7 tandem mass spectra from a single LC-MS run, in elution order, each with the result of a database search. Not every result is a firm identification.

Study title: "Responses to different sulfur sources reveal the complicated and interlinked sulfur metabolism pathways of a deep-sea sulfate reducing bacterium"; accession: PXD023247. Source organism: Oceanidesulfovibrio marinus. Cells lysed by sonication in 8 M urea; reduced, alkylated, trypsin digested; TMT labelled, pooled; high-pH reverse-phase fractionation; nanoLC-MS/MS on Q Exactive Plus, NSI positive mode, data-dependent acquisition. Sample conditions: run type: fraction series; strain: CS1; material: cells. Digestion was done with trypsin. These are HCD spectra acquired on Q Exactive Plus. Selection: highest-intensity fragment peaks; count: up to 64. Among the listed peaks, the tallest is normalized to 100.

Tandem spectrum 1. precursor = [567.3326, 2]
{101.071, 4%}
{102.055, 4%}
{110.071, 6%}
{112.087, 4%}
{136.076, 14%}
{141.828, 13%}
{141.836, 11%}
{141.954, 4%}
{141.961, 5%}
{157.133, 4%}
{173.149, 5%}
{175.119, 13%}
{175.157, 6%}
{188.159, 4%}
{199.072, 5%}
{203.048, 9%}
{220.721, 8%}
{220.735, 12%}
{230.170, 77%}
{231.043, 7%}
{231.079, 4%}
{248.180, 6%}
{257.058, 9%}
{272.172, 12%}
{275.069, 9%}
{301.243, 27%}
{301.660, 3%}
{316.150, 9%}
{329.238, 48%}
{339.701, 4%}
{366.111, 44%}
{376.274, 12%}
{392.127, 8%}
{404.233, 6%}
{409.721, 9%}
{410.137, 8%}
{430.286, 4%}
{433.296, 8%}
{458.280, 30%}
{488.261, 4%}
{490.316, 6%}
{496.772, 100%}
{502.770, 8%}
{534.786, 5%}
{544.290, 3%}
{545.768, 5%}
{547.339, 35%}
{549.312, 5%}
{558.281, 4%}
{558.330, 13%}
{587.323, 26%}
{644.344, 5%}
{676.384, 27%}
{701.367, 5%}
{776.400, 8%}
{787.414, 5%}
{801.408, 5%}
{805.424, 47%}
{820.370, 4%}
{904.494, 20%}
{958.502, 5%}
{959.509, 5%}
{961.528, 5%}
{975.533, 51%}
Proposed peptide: [TMT6plex]-VEEGGGK[TMT6plex]
Posterior probability: 0.99
Calculated monoisotopic mass: 1132.6494 Da
Precursor error: +1.1 ppm
Matched intensity: 43%
Cleavages seen: 6 of 6
Observed mass: 1132.651 Da
Fragment matches: imm. E = 102.055 | cleaved tag = 230.170 | a1 = 301.243 | b1 = 329.238 | y1 = 376.274 | a2 = 430.286 | y2 = 433.296 | b2 = 458.280 | y3 = 490.316 | y4 = 547.339 | precursor-H2O 2+ = 558.330 | b3 = 587.323 | b4 = 644.344 | y5 = 676.384 | b5 = 701.367 | y6-H2O = 787.414 | y6 = 805.424

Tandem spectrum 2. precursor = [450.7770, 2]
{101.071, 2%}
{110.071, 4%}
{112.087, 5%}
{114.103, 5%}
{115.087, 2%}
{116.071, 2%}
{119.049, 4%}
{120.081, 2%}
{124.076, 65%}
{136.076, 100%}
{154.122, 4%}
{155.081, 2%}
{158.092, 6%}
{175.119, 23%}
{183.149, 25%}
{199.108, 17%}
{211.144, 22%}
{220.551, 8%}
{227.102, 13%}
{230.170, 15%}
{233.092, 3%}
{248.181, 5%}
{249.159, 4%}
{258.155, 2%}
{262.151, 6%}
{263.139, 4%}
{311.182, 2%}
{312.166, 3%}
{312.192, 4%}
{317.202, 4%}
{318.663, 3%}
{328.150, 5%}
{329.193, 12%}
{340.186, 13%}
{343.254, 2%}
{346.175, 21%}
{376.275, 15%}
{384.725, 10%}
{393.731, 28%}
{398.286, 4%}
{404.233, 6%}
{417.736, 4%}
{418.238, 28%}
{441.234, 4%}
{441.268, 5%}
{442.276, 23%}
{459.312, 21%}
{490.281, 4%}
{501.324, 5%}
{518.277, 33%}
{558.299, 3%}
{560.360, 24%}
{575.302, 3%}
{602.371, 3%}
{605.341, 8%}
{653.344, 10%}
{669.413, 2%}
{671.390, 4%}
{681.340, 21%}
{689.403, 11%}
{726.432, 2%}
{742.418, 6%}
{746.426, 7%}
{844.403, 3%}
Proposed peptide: [TMT6plex]-LASPAGR
Posterior probability: 0.75
Lower-ranked matches: [TMT6plex]-LASAPGR 0.10
Observed mass: 899.539 Da
Fragment matches, assuming the first: imm. R-NH3 = 112.087 | y1-NH3 = 158.092 | y1 = 175.119 | cleaved tag = 230.170 | b1 = 343.254 | b3 = 501.324 | y6 = 558.299 | b5 = 669.413 | b6 = 726.432

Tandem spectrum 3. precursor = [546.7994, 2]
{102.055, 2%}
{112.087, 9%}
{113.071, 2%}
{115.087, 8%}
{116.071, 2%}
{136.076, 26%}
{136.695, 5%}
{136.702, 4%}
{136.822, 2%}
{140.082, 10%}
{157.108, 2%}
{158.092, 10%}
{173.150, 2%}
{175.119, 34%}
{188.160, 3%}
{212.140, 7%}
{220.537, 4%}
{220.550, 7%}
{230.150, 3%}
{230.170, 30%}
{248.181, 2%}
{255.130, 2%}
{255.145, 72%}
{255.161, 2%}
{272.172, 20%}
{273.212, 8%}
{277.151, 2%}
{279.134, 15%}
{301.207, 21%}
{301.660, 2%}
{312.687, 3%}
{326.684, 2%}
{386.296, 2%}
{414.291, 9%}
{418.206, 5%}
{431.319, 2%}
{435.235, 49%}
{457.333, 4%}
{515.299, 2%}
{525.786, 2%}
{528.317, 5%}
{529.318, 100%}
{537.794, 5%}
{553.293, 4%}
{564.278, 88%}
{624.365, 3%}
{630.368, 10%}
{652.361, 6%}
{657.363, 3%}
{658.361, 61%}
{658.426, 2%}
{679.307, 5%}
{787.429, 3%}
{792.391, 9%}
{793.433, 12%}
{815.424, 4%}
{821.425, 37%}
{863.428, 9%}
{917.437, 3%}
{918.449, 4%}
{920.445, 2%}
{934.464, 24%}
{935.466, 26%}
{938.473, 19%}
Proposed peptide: [TMT6plex]-ALDEYPR
Posterior probability: 0.99
Calculated monoisotopic mass: 1091.5814 Da
Precursor error: +2.6 ppm
Matched intensity: 74%
Cleavages seen: 6 of 6
Observed mass: 1091.584 Da
Fragment matches: imm. E = 102.055 | imm. R-NH3 = 112.087 | imm. Y = 136.076 | y1-H2O = 157.108 | y1-NH3 = 158.092 | y1 = 175.119 | cleaved tag = 230.170 | y2-NH3 = 255.145 | y2 = 272.172 | a1 = 273.212 | b1 = 301.207 | a2 = 386.296 | b2 = 414.291 | y3-NH3 = 418.206 | y3 = 435.235 | b3 = 529.318 | precursor-H2O 2+ = 537.794 | y4 = 564.278 | a4 = 630.368 | b4 = 658.361 | y5 = 679.307 | y6 = 792.391 | a5 = 793.433 | b5 = 821.425

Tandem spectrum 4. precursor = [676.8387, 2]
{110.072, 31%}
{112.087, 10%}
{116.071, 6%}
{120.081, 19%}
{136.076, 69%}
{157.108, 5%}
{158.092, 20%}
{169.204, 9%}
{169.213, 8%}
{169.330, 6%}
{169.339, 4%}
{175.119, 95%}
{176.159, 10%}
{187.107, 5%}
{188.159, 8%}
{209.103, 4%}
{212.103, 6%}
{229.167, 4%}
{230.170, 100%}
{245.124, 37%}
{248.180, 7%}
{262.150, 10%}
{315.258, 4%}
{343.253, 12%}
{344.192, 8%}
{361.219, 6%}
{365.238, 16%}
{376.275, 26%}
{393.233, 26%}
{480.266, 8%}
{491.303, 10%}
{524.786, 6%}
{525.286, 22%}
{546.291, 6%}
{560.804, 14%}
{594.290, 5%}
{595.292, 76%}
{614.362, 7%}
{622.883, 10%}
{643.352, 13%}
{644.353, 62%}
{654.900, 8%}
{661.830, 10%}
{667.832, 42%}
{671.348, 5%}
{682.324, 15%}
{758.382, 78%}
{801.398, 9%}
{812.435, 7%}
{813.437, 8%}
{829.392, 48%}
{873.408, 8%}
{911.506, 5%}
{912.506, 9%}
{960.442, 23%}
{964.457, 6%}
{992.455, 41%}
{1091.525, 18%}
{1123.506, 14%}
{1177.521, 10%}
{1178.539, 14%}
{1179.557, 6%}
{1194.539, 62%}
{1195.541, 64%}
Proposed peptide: [TMT6plex]-YSDSFYVSR
Posterior probability: 0.99
Calculated monoisotopic mass: 1351.6611 Da
Precursor error: +1.3 ppm
Matched intensity: 61%
Cleavages seen: 8 of 8
Observed mass: 1351.663 Da
Fragment matches: imm. R-NH3 = 112.087 | imm. F = 120.081 | imm. Y = 136.076 | y1-H2O = 157.108 | y1-NH3 = 158.092 | y1 = 175.119 | int(VS) = 187.107 | cleaved tag = 230.170 | y2-NH3 = 245.124 | y2 = 262.150 | y3-NH3 = 344.192 | y3 = 361.219 | a1 = 365.238 | b1 = 393.233 | b2 = 480.266 | b3 = 595.292 | precursor-H2O 2+ = 667.832 | y5 = 671.348 | b4 = 682.324 | y6 = 758.382 | a5 = 801.398 | b5 = 829.392 | y7 = 873.408 | y8 = 960.442 | a6 = 964.457 | b6 = 992.455 | b7 = 1091.525

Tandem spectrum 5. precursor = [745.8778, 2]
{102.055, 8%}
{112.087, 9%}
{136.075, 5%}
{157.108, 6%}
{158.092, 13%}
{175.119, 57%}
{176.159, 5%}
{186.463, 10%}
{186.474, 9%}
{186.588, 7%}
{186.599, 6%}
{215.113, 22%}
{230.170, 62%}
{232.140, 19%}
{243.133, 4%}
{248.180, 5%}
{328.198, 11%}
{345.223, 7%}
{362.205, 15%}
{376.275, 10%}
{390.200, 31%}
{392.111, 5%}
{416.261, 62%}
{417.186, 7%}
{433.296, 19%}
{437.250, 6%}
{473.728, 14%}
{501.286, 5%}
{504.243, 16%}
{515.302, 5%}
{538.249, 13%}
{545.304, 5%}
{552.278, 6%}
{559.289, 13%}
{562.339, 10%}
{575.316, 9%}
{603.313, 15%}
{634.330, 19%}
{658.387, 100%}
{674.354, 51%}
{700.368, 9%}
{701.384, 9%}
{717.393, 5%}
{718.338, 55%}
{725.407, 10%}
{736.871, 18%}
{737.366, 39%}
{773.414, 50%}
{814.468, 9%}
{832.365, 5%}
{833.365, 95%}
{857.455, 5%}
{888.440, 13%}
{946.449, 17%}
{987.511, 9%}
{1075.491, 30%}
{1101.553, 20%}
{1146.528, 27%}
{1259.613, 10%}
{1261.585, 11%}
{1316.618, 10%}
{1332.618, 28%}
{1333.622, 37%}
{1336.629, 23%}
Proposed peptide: [TMT6plex]-C[Carbamidomethyl]NVDDLEAIGR
Posterior probability: 0.99
Calculated monoisotopic mass: 1489.7398 Da
Precursor error: +0.8 ppm
Matched intensity: 69%
Cleavages seen: 10 of 10
Observed mass: 1489.741 Da
Fragment matches: imm. E = 102.055 | imm. R-NH3 = 112.087 | y1-H2O = 157.108 | y1-NH3 = 158.092 | y1 = 175.119 | y2-NH3 = 215.113 | cleaved tag = 230.170 | y2 = 232.140 | int(LE) = 243.133 | y3-NH3 = 328.198 | y3 = 345.223 | a1 = 362.205 | b1 = 390.200 | y4 = 416.261 | b2 = 504.243 | y5 = 545.304 | a3 = 575.316 | b3 = 603.313 | y6 = 658.387 | b4 = 718.338 | precursor-H2O 2+ = 736.871 | precursor-NH3 2+ = 737.366 | y7 = 773.414 | b5 = 833.365 | y8 = 888.440 | b6 = 946.449 | y9 = 987.511 | b7 = 1075.491 | y10 = 1101.553 | b8 = 1146.528 | b9 = 1259.613

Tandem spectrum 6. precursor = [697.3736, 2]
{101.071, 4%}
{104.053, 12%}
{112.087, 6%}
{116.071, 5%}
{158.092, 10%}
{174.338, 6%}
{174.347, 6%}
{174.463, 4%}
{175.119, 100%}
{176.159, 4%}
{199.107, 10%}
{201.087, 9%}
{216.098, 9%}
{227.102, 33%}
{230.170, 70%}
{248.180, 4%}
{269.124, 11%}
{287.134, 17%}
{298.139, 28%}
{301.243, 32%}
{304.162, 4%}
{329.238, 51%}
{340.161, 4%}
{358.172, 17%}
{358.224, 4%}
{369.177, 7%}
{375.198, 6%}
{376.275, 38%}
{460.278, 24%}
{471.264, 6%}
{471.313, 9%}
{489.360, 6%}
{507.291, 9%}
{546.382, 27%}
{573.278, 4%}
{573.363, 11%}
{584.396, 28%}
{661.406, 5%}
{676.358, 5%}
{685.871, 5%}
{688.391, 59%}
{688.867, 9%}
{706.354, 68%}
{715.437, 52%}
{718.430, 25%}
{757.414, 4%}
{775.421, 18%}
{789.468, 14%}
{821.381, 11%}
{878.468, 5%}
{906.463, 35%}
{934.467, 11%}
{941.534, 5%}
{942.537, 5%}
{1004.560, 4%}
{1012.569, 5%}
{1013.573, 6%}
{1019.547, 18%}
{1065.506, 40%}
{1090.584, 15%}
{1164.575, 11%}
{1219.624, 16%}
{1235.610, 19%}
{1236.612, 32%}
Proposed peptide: [TMT6plex]-VMLDSMLAER
Posterior probability: 0.99
Calculated monoisotopic mass: 1392.7308 Da
Precursor error: +1.3 ppm
Matched intensity: 59%
Cleavages seen: 9 of 9
Observed mass: 1392.733 Da
Fragment matches: imm. M = 104.053 | imm. R-NH3 = 112.087 | y1-NH3 = 158.092 | y1 = 175.119 | int(AE) = 201.087 | cleaved tag = 230.170 | y2-NH3 = 287.134 | a1 = 301.243 | y2 = 304.162 | b1 = 329.238 | y3-NH3 = 358.172 | y3 = 375.198 | b2 = 460.278 | b3 = 573.363 | b4 = 688.391 | y6 = 706.354 | b5-H2O = 757.414 | b5 = 775.421 | y7 = 821.381 | a6 = 878.468 | b6 = 906.463 | y8 = 934.467 | b7 = 1019.547 | y9 = 1065.506 | b8 = 1090.584 | b9 = 1219.624
Probable co-eluting peptide: [TMT6plex]-AGLLMPEAASQAGDGLK[TMT6plex], charge 3, m/z 696.39; its peaks: y1 = 376.275 | b3 = 471.313 | y2 = 489.360 | y3 = 546.382 | b4 = 584.396 | y4 = 661.406 | b5 = 715.437 | y5 = 718.430 | y6 = 789.468 | b7 = 941.534 | y8 = 1004.560 | b8 = 1012.569

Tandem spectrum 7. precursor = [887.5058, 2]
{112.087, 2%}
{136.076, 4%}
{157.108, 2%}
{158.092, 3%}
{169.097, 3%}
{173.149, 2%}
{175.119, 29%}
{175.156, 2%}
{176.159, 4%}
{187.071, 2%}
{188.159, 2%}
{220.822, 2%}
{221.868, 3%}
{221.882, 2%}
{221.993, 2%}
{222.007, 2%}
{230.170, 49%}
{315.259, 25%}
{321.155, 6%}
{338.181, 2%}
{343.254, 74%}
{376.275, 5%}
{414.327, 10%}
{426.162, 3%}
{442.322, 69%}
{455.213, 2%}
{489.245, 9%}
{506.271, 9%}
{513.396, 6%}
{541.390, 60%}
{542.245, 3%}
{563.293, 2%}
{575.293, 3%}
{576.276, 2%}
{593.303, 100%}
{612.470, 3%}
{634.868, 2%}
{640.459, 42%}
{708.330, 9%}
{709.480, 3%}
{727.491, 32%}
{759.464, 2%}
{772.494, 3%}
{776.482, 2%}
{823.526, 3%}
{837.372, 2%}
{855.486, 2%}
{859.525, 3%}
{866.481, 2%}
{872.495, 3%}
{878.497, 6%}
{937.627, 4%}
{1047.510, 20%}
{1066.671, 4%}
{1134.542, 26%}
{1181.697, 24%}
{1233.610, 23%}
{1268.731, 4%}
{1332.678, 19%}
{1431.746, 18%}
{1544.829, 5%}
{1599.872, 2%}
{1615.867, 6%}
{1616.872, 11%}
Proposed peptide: [TMT6plex]-LVVVSPIEDSPAYR
Posterior probability: 0.99
Calculated monoisotopic mass: 1772.9875 Da
Precursor error: +5.4 ppm
Matched intensity: 90%
Cleavages seen: 11 of 13
Observed mass: 1772.997 Da
Fragment matches: imm. R-NH3 = 112.087 | imm. Y = 136.076 | y1-H2O = 157.108 | y1-NH3 = 158.092 | int(PA) = 169.097 | y1 = 175.119 | cleaved tag = 230.170 | a1 = 315.259 | y2-NH3 = 321.155 | y2 = 338.181 | b1 = 343.254 | a2 = 414.327 | b2 = 442.322 | int(PIED) = 455.213 | y4-NH3 = 489.245 | y4 = 506.271 | a3 = 513.396 | b3 = 541.390 | int(PIEDS) = 542.245 | y5-H2O = 575.293 | y5-NH3 = 576.276 | y5 = 593.303 | b4 = 640.459 | y6 = 708.330 | b5-H2O = 709.480 | b5 = 727.491 | y7 = 837.372 | precursor-H2O 2+ = 878.497 | b7 = 937.627 | y9 = 1047.510 | b8 = 1066.671 | y10 = 1134.542 | b9 = 1181.697 | y11 = 1233.610 | b10 = 1268.731 | y12 = 1332.678 | y13 = 1431.746 | b13 = 1599.872